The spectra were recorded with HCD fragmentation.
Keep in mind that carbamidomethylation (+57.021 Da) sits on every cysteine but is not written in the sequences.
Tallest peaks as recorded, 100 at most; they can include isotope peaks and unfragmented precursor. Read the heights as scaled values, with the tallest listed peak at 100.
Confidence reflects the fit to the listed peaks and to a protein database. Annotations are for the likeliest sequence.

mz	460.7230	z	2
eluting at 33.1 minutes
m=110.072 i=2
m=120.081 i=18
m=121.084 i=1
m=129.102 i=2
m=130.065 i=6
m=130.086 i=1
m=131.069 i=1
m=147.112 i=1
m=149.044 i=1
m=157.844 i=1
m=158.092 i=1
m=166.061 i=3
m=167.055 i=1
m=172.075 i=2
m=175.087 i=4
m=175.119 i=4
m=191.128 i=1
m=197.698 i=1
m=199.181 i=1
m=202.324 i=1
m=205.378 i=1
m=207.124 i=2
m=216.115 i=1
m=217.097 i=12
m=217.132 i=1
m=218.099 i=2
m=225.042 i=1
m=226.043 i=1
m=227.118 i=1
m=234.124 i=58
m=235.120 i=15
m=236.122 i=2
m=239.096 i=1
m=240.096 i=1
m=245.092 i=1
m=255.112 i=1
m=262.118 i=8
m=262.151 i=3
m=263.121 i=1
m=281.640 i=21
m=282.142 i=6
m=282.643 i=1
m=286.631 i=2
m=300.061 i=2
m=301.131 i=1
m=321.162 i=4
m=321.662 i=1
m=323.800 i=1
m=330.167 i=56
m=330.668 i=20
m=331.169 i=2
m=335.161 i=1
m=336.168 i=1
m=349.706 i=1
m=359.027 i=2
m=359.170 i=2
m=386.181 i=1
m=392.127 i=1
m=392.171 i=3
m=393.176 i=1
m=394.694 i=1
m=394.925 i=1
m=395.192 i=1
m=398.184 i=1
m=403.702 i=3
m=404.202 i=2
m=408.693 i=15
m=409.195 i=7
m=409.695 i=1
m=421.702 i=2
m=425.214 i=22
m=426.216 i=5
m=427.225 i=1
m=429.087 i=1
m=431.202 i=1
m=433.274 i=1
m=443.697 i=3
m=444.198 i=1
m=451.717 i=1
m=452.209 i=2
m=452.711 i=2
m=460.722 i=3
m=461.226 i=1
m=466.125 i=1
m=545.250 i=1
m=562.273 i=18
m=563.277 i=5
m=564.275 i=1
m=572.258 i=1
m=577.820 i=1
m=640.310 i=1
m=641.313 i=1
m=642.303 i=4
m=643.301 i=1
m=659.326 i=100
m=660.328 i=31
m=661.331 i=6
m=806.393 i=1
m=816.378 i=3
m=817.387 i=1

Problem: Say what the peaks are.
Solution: 175.119 y1, 262.151 y2, 425.214 y3, 562.273 y4, 281.640 y4^2+, 659.326 y5, 330.167 y5^2+, 806.393 y6, 403.702 y6^2+, 262.118 b2, 359.170 b3, 158.092 y1-NH3, 545.250 y4-NH3, 641.313 y5-H2O, 642.303 y5-NH3, 321.162 y5-H2O^2+, 394.694 y6-H2O^2+, 395.192 y6-NH3^2+, 245.092 b2-NH3, 234.124 a2, 451.717 prec-H2O^2+, 452.209 prec-NH3^2+, 460.722 prec^2+, 207.124 internal PH-CO, 235.120 internal PH, 301.131 internal HY, 398.184 internal PHY, 110.072 imm(H), 120.081 imm(F), 121.084 imm(F) 13C, 236.122 internal PH 13C, 263.121 b2 13C, 282.142 y4^2+ 13C, 282.643 y4^2+ 13C2, 321.662 y5-H2O^2+ 13C, 330.668 y5^2+ 13C, 331.169 y5^2+ 13C2, 404.202 y6^2+ 13C, 426.216 y3 13C, 452.711 prec-NH3^2+ 13C, 461.226 prec^2+ 13C, 563.277 y4 13C, 564.275 y4 13C2, 643.301 y5-NH3 13C, 660.328 y5 13C, 661.331 y5 13C2

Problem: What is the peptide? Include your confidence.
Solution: NFPHYSR (99%)

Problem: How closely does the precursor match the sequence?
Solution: m/z calculated: 460.7223. Resulting error: +1.5 ppm.

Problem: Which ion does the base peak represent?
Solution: You are looking at y5 at m/z 659.326, which corresponds to the last 5 residues (PHYSR), charge 1+.